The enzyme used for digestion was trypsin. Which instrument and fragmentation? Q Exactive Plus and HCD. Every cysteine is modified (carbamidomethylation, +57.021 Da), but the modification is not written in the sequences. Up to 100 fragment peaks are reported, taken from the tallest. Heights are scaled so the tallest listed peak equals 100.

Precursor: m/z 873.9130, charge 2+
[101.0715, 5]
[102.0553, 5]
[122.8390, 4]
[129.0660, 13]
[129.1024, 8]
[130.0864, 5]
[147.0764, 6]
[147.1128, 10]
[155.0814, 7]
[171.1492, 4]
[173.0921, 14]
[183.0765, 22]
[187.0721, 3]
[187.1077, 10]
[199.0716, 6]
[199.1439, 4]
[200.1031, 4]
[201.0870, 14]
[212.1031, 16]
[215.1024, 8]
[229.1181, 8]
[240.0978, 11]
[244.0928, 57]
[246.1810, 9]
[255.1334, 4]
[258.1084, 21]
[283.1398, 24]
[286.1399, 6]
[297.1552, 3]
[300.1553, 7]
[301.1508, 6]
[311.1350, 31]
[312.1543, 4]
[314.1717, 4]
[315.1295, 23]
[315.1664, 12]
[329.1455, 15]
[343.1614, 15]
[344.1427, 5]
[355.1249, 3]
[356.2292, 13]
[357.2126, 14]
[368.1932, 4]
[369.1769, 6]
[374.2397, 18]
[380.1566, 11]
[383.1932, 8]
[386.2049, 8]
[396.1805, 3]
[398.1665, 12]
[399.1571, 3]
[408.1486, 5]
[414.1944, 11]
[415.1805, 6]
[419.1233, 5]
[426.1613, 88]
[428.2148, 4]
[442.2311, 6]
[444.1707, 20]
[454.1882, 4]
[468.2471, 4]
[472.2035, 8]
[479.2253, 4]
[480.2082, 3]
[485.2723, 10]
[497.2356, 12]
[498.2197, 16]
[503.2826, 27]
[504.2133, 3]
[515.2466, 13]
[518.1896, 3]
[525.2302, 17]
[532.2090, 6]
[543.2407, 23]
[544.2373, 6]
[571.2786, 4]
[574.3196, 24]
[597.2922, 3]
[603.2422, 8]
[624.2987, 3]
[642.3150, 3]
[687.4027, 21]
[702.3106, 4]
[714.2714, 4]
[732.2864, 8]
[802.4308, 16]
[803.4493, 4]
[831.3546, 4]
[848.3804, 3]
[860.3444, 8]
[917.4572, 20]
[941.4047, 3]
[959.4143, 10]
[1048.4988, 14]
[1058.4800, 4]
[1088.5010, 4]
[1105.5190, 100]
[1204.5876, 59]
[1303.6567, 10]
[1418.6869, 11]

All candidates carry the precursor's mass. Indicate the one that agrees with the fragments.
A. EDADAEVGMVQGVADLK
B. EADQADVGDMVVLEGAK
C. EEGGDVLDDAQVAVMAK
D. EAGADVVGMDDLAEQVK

Best fit: D
The number of matched b and y ions is 1 for A, 4 for B, 1 for C and 19 for D.

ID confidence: 0.99
Marked peaks: 101.0715 immonium Q, 102.0553 a1, 129.0660 internal AG, 129.1024 y1-H2O, 130.0864 y1-NH3, 147.1128 y1, 171.1492 internal VV-CO, 173.0921 a2, 183.0765 b2-H2O, 187.0721 internal AD, 187.1077 internal DV-CO, 199.1439 internal VV, 200.1031 internal AGA, 201.0870 b2, 215.1024 internal DV, 229.1181 internal DL, 240.0978 b3-H2O, 244.0928 internal GAD, 246.1810 y2, 258.1084 b3, 286.1399 internal ADV, 300.1553 internal DLA, 301.1508 a4, 311.1350 b4-H2O, 314.1717 internal DVV, 315.1295 internal AGAD, 329.1455 b4, 343.1614 internal GADV, 344.1427 internal DDL, 356.2292 y3-H2O, 357.2126 y3-NH3, 374.2397 y3, 415.1805 internal DDLA, 419.1233 internal GMDD, 426.1613 b5-H2O, 428.2148 internal AEQV, 442.2311 internal LAEQ, 444.1707 b5, 485.2723 y4-H2O, 503.2826 y4, 515.2466 a6, 525.2302 b6-H2O, 543.2407 b6, 574.3196 y5, 624.2987 b7-H2O, 642.3150 b7, 687.4027 y6, 802.4308 y7, 917.4572 y8, 1048.4988 y9, 1088.5010 y10-NH3, 1105.5190 y10, 1204.5876 y11, 1303.6567 y12, 1418.6869 y13